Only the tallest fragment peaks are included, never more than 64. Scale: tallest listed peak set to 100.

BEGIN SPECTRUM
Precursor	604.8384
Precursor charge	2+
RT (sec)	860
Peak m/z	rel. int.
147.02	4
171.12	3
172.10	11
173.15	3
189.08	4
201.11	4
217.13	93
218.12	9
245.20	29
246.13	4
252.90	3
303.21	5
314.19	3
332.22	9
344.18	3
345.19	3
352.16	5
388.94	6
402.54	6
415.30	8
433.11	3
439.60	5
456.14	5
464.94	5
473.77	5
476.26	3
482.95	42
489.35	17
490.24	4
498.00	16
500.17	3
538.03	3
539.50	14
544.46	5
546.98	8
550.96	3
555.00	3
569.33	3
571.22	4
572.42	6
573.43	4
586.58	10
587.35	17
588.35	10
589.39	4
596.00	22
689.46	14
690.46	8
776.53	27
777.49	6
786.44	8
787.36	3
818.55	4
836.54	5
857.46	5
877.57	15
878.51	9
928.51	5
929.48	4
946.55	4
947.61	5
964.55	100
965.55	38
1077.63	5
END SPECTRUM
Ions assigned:
y1 147.02
a2 217.13
b2 245.20
y2 303.21
b3-18 314.19
b3 332.22
b4-18 415.30
b4 433.11
y9^2+ 482.95
y4 489.35
y4 M+1 490.24
y10^2+ 539.50
prec-18^2+ 596.00
y6 689.46
y6 M+1 690.46
y7 776.53
y7 M+1 777.49
y8 877.57
y8 M+1 878.51
y9-18 946.55
y9-17 947.61
y9 964.55
y9 M+1 965.55
y10 1077.63
Possible peptides: {"MISTSTVSVRK": "99%"}
Theoretical neutral mass: 1207.6595 Da
Error: +2.3 ppm
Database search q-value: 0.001
Protein: 2-isopropylmalate synthase (leuA, B8I1T7)
Location: 402-412
Taxon: Ruminiclostridium cellulolyticum
Stretches of unproven order: T6-V7, S8-V9

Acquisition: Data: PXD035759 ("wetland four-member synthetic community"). Experimental condition: organism: Ruminiclostridium cellulolyticum + Desulfovibrio vulgaris + Methanospirillum hungatei + Methanosaeta concilii; strain: H10 + Hildenborough + JF-1 + GP6; material: cells (quad-culture cell pellet); medium: modified VM medium with 10 g/L cellulose. enzyme=trypsin. Acquired on LTQ Orbitrap Elite with HCD. The fragment scans are low resolution (about ±0.5 m/z).